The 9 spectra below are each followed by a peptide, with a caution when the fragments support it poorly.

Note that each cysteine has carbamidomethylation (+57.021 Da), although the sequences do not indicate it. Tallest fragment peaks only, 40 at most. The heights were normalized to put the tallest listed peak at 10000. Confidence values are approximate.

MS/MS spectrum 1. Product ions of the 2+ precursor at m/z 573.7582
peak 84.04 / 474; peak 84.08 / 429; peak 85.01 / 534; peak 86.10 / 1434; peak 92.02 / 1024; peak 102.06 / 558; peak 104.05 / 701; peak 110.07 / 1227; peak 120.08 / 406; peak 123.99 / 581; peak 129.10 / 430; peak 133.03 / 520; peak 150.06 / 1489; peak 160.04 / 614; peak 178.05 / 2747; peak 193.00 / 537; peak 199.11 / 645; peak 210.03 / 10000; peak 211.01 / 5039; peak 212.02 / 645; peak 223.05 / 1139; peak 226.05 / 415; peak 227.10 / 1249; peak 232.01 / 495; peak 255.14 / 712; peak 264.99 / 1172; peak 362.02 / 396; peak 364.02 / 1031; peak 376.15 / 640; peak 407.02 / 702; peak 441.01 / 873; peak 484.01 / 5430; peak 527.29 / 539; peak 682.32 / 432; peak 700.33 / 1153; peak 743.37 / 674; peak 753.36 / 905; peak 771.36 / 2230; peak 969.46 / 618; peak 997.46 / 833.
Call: EDLRGEAPEM
Confidence: low
Labelled peaks:
peak 84.04 / 474 (Imm-E-H2O); peak 84.08 / 429 (?); peak 85.01 / 534 (?); peak 86.10 / 1434 (Imm-L/I); peak 92.02 / 1024 (?); peak 102.06 / 558 (a1); peak 104.05 / 701 (Imm-M); peak 110.07 / 1227 (?); peak 120.08 / 406 (?); peak 123.99 / 581 (?); peak 129.10 / 430 (?); peak 133.03 / 520 (?); peak 150.06 / 1489 (y1); peak 160.04 / 614 (?); peak 178.05 / 2747 (?); peak 193.00 / 537 (?); peak 199.11 / 645 (?); peak 210.03 / 10000 (?); peak 211.01 / 5039 (?); peak 212.02 / 645 (?); peak 223.05 / 1139 (?); peak 226.05 / 415 (?); peak 227.10 / 1249 (?); peak 232.01 / 495 (?); peak 255.14 / 712 (?); peak 264.99 / 1172 (?); peak 362.02 / 396 (?); peak 364.02 / 1031 (?); peak 376.15 / 640 (y3); peak 407.02 / 702 (?); peak 441.01 / 873 (?); peak 484.01 / 5430 (?); peak 527.29 / 539 (?); peak 682.32 / 432 (b6-H2O); peak 700.33 / 1153 (b6); peak 743.37 / 674 (a7); peak 753.36 / 905 (?); peak 771.36 / 2230 (b7); peak 969.46 / 618 (a9); peak 997.46 / 833 (b9).

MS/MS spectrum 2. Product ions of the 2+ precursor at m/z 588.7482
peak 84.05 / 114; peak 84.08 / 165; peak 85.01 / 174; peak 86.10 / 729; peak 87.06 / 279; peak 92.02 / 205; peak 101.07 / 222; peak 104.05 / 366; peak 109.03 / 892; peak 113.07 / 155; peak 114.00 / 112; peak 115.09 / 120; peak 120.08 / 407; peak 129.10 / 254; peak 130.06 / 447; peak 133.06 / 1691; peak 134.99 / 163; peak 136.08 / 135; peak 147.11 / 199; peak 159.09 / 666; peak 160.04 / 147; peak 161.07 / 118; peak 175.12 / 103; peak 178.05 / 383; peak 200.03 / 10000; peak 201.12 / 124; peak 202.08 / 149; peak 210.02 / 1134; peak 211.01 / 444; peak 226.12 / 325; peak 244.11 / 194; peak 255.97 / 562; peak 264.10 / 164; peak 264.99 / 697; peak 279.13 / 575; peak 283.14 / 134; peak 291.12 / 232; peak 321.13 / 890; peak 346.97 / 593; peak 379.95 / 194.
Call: NSWGPQWGMN
Confidence: very low
Labelled peaks:
peak 84.05 / 114 (Imm-Q-NH3); peak 84.08 / 165 (?); peak 85.01 / 174 (?); peak 86.10 / 729 (?); peak 87.06 / 279 (a1); peak 92.02 / 205 (?); peak 101.07 / 222 (Imm-Q); peak 104.05 / 366 (Imm-M); peak 109.03 / 892 (?); peak 113.07 / 155 (?); peak 114.00 / 112 (?); peak 115.09 / 120 (?); peak 120.08 / 407 (?); peak 129.10 / 254 (?); peak 130.06 / 447 (?); peak 133.06 / 1691 (y1); peak 134.99 / 163 (?); peak 136.08 / 135 (?); peak 147.11 / 199 (?); peak 159.09 / 666 (Imm-W); peak 160.04 / 147 (?); peak 161.07 / 118 (?); peak 175.12 / 103 (?); peak 178.05 / 383 (?); peak 200.03 / 10000 (?); peak 201.12 / 124 (?); peak 202.08 / 149 (b2); peak 210.02 / 1134 (?); peak 211.01 / 444 (?); peak 226.12 / 325 (?); peak 244.11 / 194 (?); peak 255.97 / 562 (?); peak 264.10 / 164 (y2); peak 264.99 / 697 (?); peak 279.13 / 575 (?); peak 283.14 / 134 (?); peak 291.12 / 232 (?); peak 321.13 / 890 (y3); peak 346.97 / 593 (?); peak 379.95 / 194 (?).

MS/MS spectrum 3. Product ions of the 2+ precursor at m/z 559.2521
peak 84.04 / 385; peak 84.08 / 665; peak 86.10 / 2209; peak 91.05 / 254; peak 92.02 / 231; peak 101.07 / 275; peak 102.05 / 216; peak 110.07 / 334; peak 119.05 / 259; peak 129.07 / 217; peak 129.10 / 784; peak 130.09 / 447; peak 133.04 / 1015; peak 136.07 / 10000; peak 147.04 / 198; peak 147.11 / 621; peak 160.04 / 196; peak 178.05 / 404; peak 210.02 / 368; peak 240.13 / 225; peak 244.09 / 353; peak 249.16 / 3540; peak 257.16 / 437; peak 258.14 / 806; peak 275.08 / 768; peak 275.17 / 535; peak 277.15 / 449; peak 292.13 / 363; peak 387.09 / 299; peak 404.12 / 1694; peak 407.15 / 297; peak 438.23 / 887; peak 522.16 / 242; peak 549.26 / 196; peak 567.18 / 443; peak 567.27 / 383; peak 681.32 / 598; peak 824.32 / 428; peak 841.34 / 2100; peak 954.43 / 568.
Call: YLCNEYQK
Confidence: high
Labelled peaks:
peak 84.04 / 385 (Imm-E-H2O); peak 84.08 / 665 (Imm-K-NH3); peak 86.10 / 2209 (Imm-L/I); peak 91.05 / 254 (?); peak 92.02 / 231 (?); peak 101.07 / 275 (Imm-Q); peak 102.05 / 216 (Imm-E); peak 110.07 / 334 (?); peak 119.05 / 259 (?); peak 129.07 / 217 (?); peak 129.10 / 784 (y1-H2O); peak 130.09 / 447 (y1-NH3); peak 133.04 / 1015 (Imm-C(cam)); peak 136.07 / 10000 (Imm-Y); peak 147.04 / 198 (?); peak 147.11 / 621 (y1); peak 160.04 / 196 (?); peak 178.05 / 404 (?); peak 210.02 / 368 (?); peak 240.13 / 225 (?); peak 244.09 / 353 (internal NE); peak 249.16 / 3540 (a2); peak 257.16 / 437 (y2-H2O); peak 258.14 / 806 (y2-NH3); peak 275.08 / 768 (internal CN); peak 275.17 / 535 (y2); peak 277.15 / 449 (b2); peak 292.13 / 363 (internal YQ); peak 387.09 / 299 (?); peak 404.12 / 1694 (internal CNE); peak 407.15 / 297 (internal NEY); peak 438.23 / 887 (y3); peak 522.16 / 242 (?); peak 549.26 / 196 (y4-H2O); peak 567.18 / 443 (internal CNEY); peak 567.27 / 383 (y4); peak 681.32 / 598 (y5); peak 824.32 / 428 (y6-NH3); peak 841.34 / 2100 (y6); peak 954.43 / 568 (y7).

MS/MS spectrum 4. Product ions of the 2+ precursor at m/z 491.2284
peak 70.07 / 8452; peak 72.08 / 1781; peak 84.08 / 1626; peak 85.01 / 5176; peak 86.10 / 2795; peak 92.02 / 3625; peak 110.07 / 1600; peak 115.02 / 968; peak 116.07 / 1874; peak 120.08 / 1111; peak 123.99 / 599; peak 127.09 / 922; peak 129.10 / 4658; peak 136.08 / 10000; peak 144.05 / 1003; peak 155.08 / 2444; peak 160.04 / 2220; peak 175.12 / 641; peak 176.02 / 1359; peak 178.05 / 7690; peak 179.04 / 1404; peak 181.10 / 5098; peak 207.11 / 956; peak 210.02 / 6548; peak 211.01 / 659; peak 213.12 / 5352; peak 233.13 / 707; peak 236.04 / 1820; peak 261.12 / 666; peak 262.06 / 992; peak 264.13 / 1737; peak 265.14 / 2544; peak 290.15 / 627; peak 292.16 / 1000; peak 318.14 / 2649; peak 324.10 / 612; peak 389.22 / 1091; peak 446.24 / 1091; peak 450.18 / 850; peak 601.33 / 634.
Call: YCGPYKPP
Confidence: low
Labelled peaks:
peak 70.07 / 8452 (Imm-P); peak 72.08 / 1781 (?); peak 84.08 / 1626 (Imm-K-NH3); peak 85.01 / 5176 (?); peak 86.10 / 2795 (?); peak 92.02 / 3625 (?); peak 110.07 / 1600 (?); peak 115.02 / 968 (?); peak 116.07 / 1874 (y1); peak 120.08 / 1111 (?); peak 123.99 / 599 (?); peak 127.09 / 922 (?); peak 129.10 / 4658 (?); peak 136.08 / 10000 (Imm-Y); peak 144.05 / 1003 (?); peak 155.08 / 2444 (?); peak 160.04 / 2220 (?); peak 175.12 / 641 (?); peak 176.02 / 1359 (?); peak 178.05 / 7690 (?); peak 179.04 / 1404 (?); peak 181.10 / 5098 (?); peak 207.11 / 956 (?); peak 210.02 / 6548 (?); peak 211.01 / 659 (?); peak 213.12 / 5352 (y2); peak 233.13 / 707 (?); peak 236.04 / 1820 (?); peak 261.12 / 666 (?); peak 262.06 / 992 (?); peak 264.13 / 1737 (?); peak 265.14 / 2544 (?); peak 290.15 / 627 (?); peak 292.16 / 1000 (?); peak 318.14 / 2649 (internal GPY); peak 324.10 / 612 (b2); peak 389.22 / 1091 (internal PYK); peak 446.24 / 1091 (internal GPYK); peak 450.18 / 850 (?); peak 601.33 / 634 (y5).

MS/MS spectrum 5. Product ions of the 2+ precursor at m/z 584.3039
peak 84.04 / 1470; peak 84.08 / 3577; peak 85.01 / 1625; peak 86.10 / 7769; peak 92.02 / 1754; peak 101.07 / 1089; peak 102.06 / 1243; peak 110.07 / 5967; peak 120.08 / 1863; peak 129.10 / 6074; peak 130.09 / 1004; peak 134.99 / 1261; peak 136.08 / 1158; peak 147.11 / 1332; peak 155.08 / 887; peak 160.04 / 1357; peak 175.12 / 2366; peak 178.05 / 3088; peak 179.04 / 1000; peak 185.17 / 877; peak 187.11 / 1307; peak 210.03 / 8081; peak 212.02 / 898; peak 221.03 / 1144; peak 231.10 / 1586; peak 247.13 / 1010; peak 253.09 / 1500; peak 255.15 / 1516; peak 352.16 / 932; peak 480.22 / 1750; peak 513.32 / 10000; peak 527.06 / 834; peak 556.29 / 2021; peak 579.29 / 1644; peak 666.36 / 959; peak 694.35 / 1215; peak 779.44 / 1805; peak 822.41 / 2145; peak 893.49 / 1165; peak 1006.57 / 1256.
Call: GAVHDVKDVLD
Confidence: low
Labelled peaks:
peak 84.04 / 1470 (?); peak 84.08 / 3577 (Imm-K-NH3); peak 85.01 / 1625 (?); peak 86.10 / 7769 (Imm-L/I); peak 92.02 / 1754 (?); peak 101.07 / 1089 (a2); peak 102.06 / 1243 (?); peak 110.07 / 5967 (Imm-H); peak 120.08 / 1863 (?); peak 129.10 / 6074 (?); peak 130.09 / 1004 (?); peak 134.99 / 1261 (?); peak 136.08 / 1158 (?); peak 147.11 / 1332 (?); peak 155.08 / 887 (?); peak 160.04 / 1357 (?); peak 175.12 / 2366 (?); peak 178.05 / 3088 (?); peak 179.04 / 1000 (?); peak 185.17 / 877 (?); peak 187.11 / 1307 (?); peak 210.03 / 8081 (?); peak 212.02 / 898 (?); peak 221.03 / 1144 (?); peak 231.10 / 1586 (?); peak 247.13 / 1010 (y2); peak 253.09 / 1500 (?); peak 255.15 / 1516 (?); peak 352.16 / 932 (internal VHD); peak 480.22 / 1750 (b5); peak 513.32 / 10000 (?); peak 527.06 / 834 (?); peak 556.29 / 2021 (?); peak 579.29 / 1644 (b6); peak 666.36 / 959 (?); peak 694.35 / 1215 (?); peak 779.44 / 1805 (?); peak 822.41 / 2145 (b8); peak 893.49 / 1165 (?); peak 1006.57 / 1256 (?).

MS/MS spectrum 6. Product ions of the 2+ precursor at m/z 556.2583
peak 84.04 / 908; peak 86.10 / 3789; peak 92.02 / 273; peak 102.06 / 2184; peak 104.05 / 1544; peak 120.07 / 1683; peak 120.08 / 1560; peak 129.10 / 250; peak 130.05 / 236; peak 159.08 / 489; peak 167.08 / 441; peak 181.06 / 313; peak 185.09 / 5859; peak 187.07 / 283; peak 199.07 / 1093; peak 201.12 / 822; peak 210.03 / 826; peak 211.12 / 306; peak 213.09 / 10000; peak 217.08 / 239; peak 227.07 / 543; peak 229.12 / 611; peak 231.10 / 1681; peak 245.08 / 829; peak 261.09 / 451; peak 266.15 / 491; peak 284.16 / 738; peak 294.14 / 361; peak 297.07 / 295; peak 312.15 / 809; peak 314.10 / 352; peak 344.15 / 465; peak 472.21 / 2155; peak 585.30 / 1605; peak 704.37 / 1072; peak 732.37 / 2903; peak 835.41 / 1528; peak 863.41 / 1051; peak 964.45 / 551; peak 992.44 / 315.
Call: AREDIFMET
Confidence: high
Labelled peaks:
peak 84.04 / 908 (Imm-E-H2O); peak 86.10 / 3789 (Imm-L/I); peak 92.02 / 273 (?); peak 102.06 / 2184 (y1-H2O); peak 104.05 / 1544 (Imm-M); peak 120.07 / 1683 (y1); peak 120.08 / 1560 (Imm-F); peak 129.10 / 250 (?); peak 130.05 / 236 (?); peak 159.08 / 489 (?); peak 167.08 / 441 (?); peak 181.06 / 313 (?); peak 185.09 / 5859 (?); peak 187.07 / 283 (?); peak 199.07 / 1093 (?); peak 201.12 / 822 (internal DI-CO); peak 210.03 / 826 (?); peak 211.12 / 306 (b2-NH3); peak 213.09 / 10000 (?); peak 217.08 / 239 (internal ED-CO); peak 227.07 / 543 (internal ED-H2O); peak 229.12 / 611 (internal DI); peak 231.10 / 1681 (y2-H2O); peak 245.08 / 829 (internal ED); peak 261.09 / 451 (internal ME); peak 266.15 / 491 (?); peak 284.16 / 738 (?); peak 294.14 / 361 (?); peak 297.07 / 295 (?); peak 312.15 / 809 (?); peak 314.10 / 352 (?); peak 344.15 / 465 (?); peak 472.21 / 2155 (b4); peak 585.30 / 1605 (b5); peak 704.37 / 1072 (a6); peak 732.37 / 2903 (b6); peak 835.41 / 1528 (a7); peak 863.41 / 1051 (b7); peak 964.45 / 551 (a8); peak 992.44 / 315 (b8).

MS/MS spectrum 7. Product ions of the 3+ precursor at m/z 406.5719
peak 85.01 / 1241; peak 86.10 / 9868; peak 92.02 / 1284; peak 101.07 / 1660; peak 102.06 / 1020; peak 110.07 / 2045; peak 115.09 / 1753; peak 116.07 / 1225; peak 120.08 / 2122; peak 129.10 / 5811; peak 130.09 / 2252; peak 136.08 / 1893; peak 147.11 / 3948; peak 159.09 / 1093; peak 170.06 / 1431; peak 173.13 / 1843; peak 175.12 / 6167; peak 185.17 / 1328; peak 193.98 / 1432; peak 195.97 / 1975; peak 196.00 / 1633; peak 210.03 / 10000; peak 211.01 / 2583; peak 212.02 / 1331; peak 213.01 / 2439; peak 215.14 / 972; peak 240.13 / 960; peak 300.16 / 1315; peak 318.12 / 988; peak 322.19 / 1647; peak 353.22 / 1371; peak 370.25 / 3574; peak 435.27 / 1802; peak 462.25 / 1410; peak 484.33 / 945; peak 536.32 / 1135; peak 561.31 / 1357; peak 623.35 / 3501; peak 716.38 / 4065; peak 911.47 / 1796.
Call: KQLPQSTLFR
Confidence: high
Labelled peaks:
peak 85.01 / 1241 (?); peak 86.10 / 9868 (Imm-L/I); peak 92.02 / 1284 (?); peak 101.07 / 1660 (Imm-Q); peak 102.06 / 1020 (?); peak 110.07 / 2045 (?); peak 115.09 / 1753 (?); peak 116.07 / 1225 (?); peak 120.08 / 2122 (Imm-F); peak 129.10 / 5811 (?); peak 130.09 / 2252 (?); peak 136.08 / 1893 (?); peak 147.11 / 3948 (?); peak 159.09 / 1093 (?); peak 170.06 / 1431 (?); peak 173.13 / 1843 (?); peak 175.12 / 6167 (y1); peak 185.17 / 1328 (?); peak 193.98 / 1432 (?); peak 195.97 / 1975 (?); peak 196.00 / 1633 (?); peak 210.03 / 10000 (?); peak 211.01 / 2583 (?); peak 212.02 / 1331 (?); peak 213.01 / 2439 (?); peak 215.14 / 972 (?); peak 240.13 / 960 (b2-NH3); peak 300.16 / 1315 (?); peak 318.12 / 988 (?); peak 322.19 / 1647 (y2); peak 353.22 / 1371 (b3-NH3); peak 370.25 / 3574 (b3); peak 435.27 / 1802 (y3); peak 462.25 / 1410 (?); peak 484.33 / 945 (?); peak 536.32 / 1135 (y4); peak 561.31 / 1357 (?); peak 623.35 / 3501 (y5); peak 716.38 / 4065 (?); peak 911.47 / 1796 (?).

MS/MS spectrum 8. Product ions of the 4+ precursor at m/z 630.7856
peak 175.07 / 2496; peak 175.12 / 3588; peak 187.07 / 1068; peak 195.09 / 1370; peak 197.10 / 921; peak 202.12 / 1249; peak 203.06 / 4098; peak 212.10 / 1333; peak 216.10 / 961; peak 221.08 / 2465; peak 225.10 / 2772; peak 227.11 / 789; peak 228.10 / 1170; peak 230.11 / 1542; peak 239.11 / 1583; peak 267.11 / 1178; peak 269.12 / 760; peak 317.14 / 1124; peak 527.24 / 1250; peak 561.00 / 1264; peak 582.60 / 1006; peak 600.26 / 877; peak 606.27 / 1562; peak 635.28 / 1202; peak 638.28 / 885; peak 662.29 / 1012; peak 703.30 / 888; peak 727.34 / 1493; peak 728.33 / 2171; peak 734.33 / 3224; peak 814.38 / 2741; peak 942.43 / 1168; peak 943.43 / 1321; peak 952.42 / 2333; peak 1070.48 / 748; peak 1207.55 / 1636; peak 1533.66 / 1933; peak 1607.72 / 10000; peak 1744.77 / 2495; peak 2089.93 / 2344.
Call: SDTQSVSAHGQAGSHQQSHQESAR
Confidence: fairly high
Labelled peaks:
peak 175.07 / 2496 (a2); peak 175.12 / 3588 (y1); peak 187.07 / 1068 (?); peak 195.09 / 1370 (internal HG); peak 197.10 / 921 (internal SH-CO); peak 202.12 / 1249 (internal TQ-CO); peak 203.06 / 4098 (b2); peak 212.10 / 1333 (internal TQ-H2O); peak 216.10 / 961 (internal QS); peak 221.08 / 2465 (?); peak 225.10 / 2772 (internal SH); peak 227.11 / 789 (?); peak 228.10 / 1170 (?); peak 230.11 / 1542 (internal TQ); peak 239.11 / 1583 (?); peak 267.11 / 1178 (?); peak 269.12 / 760 (?); peak 317.14 / 1124 (?); peak 527.24 / 1250 (y9-NH3(2+)); peak 561.00 / 1264 (?); peak 582.60 / 1006 (?); peak 600.26 / 877 (b6-H2O); peak 606.27 / 1562 (?); peak 635.28 / 1202 (?); peak 638.28 / 885 (?); peak 662.29 / 1012 (?); peak 703.30 / 888 (y13-NH3(2+)); peak 727.34 / 1493 (y6); peak 728.33 / 2171 (?); peak 734.33 / 3224 (?); peak 814.38 / 2741 (y7); peak 942.43 / 1168 (y8); peak 943.43 / 1321 (y18-NH3(2+)); peak 952.42 / 2333 (b10-H2O); peak 1070.48 / 748 (y9); peak 1207.55 / 1636 (y10); peak 1533.66 / 1933 (y14-NH3); peak 1607.72 / 10000 (y15); peak 1744.77 / 2495 (y16); peak 2089.93 / 2344 (?).

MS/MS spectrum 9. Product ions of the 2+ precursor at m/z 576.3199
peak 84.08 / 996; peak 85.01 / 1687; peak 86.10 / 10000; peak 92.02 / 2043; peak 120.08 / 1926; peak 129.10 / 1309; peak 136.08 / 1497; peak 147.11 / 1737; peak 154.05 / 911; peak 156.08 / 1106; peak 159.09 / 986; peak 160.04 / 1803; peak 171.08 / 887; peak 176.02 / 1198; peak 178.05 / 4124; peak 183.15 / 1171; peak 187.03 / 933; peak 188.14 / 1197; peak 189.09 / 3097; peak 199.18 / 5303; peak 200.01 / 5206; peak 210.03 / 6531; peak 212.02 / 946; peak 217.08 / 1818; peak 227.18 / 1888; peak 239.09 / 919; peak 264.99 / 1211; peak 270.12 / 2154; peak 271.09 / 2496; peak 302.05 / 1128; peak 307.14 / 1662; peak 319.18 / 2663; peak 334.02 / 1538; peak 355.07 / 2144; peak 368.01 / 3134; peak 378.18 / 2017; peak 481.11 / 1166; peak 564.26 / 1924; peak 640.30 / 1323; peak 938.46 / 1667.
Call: LITAIGDVVNH
Confidence: very low
Labelled peaks:
peak 84.08 / 996 (?); peak 85.01 / 1687 (?); peak 86.10 / 10000 (Imm-L/I); peak 92.02 / 2043 (?); peak 120.08 / 1926 (?); peak 129.10 / 1309 (?); peak 136.08 / 1497 (?); peak 147.11 / 1737 (?); peak 154.05 / 911 (?); peak 156.08 / 1106 (y1); peak 159.09 / 986 (?); peak 160.04 / 1803 (?); peak 171.08 / 887 (?); peak 176.02 / 1198 (?); peak 178.05 / 4124 (?); peak 183.15 / 1171 (?); peak 187.03 / 933 (?); peak 188.14 / 1197 (?); peak 189.09 / 3097 (?); peak 199.18 / 5303 (a2); peak 200.01 / 5206 (?); peak 210.03 / 6531 (?); peak 212.02 / 946 (?); peak 217.08 / 1818 (?); peak 227.18 / 1888 (b2); peak 239.09 / 919 (?); peak 264.99 / 1211 (?); peak 270.12 / 2154 (y2); peak 271.09 / 2496 (?); peak 302.05 / 1128 (?); peak 307.14 / 1662 (?); peak 319.18 / 2663 (?); peak 334.02 / 1538 (?); peak 355.07 / 2144 (?); peak 368.01 / 3134 (?); peak 378.18 / 2017 (?); peak 481.11 / 1166 (?); peak 564.26 / 1924 (?); peak 640.30 / 1323 (y6); peak 938.46 / 1667 (?).

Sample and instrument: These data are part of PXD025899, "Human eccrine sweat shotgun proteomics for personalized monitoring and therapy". Species: Homo sapiens. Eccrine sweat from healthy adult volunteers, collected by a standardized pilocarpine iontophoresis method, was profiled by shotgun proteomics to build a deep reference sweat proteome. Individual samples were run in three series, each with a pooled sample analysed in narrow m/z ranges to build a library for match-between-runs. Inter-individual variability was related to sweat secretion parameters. Proteolysis: trypsin. The instrument in this experiment was Q Exactive Plus. Fragments with a clear isotope pattern were recalculated as singly charged ions.